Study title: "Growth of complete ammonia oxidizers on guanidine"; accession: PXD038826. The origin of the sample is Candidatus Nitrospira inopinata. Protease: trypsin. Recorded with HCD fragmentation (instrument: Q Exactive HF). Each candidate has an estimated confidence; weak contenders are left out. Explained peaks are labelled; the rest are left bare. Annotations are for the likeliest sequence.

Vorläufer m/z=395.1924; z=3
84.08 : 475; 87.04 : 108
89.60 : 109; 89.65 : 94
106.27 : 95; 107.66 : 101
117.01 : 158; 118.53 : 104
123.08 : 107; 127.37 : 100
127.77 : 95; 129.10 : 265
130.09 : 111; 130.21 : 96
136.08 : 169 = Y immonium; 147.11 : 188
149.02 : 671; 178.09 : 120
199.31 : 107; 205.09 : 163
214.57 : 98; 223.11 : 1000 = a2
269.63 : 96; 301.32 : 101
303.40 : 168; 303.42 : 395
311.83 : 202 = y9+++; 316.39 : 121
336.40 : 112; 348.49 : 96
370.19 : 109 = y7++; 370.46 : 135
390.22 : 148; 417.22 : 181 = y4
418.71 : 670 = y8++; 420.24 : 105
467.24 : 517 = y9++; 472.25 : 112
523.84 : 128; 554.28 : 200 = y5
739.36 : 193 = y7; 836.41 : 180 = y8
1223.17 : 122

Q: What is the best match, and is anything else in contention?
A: SYPPGQHGQGR 99%